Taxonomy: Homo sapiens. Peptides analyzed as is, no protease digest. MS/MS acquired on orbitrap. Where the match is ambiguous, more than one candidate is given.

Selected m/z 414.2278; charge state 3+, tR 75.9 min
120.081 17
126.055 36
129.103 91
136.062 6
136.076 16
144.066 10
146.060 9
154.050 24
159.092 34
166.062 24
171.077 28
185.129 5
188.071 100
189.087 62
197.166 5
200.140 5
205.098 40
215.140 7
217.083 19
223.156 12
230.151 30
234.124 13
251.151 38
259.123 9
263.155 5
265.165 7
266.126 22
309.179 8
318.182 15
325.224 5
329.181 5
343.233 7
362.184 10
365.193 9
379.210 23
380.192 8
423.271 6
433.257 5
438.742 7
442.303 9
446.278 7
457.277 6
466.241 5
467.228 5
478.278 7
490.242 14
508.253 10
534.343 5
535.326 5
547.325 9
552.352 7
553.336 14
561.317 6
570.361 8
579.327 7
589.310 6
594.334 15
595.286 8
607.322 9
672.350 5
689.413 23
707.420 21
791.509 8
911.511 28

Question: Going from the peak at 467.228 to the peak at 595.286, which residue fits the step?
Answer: The gap amounts to 128.058; the matching residue is glutamine (Q) at residue mass 128.059.

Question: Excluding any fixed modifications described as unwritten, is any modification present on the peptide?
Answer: No modification to report.

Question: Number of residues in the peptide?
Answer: The peptide has 10 residues.

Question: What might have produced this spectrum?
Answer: SEIHQVTKIW
Confidence: secure
Also possible: nothing close

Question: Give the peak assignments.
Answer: {"159.09": "imm. W", "189.09": "a2", "205.10": "y1", "217.08": "b2", "318.18": "y2", "325.22": "int TKI-H2O", "329.18": "int QVT", "343.23": "int TKI", "362.18": "int EIH-H2O", "365.19": "int HQV", "379.21": "int IHQ", "380.19": "int EIH", "442.30": "int VTKI", "446.28": "y3", "457.28": "int QVTK", "466.24": "int HQVT", "467.23": "b4", "478.28": "int IHQV", "508.25": "int EIHQ", "547.33": "y4", "595.29": "b5", "911.51": "y7"}

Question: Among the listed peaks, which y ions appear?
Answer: y1, y2, y3, y4 and y7.

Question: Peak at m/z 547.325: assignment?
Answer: At m/z 547.325: y4, corresponding to the last 4 residues (TKIW), charge 1+.